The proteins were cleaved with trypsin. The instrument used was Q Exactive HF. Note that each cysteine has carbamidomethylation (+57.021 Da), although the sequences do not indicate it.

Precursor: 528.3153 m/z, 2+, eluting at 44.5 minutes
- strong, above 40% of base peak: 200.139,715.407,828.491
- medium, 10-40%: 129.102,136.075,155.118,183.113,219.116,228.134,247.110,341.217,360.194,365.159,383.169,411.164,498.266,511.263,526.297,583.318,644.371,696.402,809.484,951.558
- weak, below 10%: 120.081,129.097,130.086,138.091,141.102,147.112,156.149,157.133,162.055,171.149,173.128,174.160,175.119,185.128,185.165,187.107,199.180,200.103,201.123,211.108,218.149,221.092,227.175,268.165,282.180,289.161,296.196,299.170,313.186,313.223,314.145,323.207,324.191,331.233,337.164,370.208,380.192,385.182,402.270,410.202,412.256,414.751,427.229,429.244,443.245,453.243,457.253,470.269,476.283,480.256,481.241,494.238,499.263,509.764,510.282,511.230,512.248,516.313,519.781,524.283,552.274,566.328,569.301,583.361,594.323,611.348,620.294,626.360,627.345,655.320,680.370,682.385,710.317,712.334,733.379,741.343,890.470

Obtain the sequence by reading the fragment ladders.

The neutral mass of the precursor (m/z 528.3153, 2+) is 1054.616 Da.

y ladder from the C-terminus, baseline water + proton = 19.018:
y1 147.112: +128.094 = K
y2 218.149: +71.037 = A
y3 331.233: +113.084 = L/I
y4 402.270: +71.037 = A
y5 516.313: +114.043 = N
y6 644.371: +128.058 = Q
y7 715.407: +71.036 = A
y8 828.491: +113.084 = L/I
MH+ minus the last y ion: 227.13 = possibly A + R, or L/I + N, or Q + V

The b-ion series, read from the N-terminus, with a start of 1.007 (one proton):
b2 228.134: +227.127 = possibly A + R, or L/I + N, or Q + V
b3 341.217: +113.083 = L/I
b4 412.256: +71.039 = A

These singly charged ions give only part of the sequence: <227.127>LAQNALAK. Each L may be isoleucine.

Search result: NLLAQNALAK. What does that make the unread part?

- NL: calculated 227.127, observed 227.127
Its calculated mass is 1054.613 Da, and the precursor gives 1054.616.

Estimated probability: 99%
Fragment assignments: 147.112: y1, 218.149: y2, 331.233: y3, 402.270: y4, 516.313: y5, 644.371: y6, 715.407: y7, 828.491: y8, 414.751: y8²⁺, 228.134: b2, 341.217: b3, 412.256: b4, 129.102: y1-H2O, 130.086: y1-NH3, 201.123: y2-NH3, 627.345: y6-NH3, 211.108: b2-NH3, 323.207: b3-H2O, 324.191: b3-NH3, 200.139: a2, 313.223: a3, 157.133: int LA-CO, 185.128: int LA, 199.180: int LL-CO, 200.103: int AQ, 227.175: int LL, 299.170: int NAL, 313.186: int LAQ, 314.145: int AQN, 370.208: int NALA, 385.182: int AQNA, 427.229: int LAQN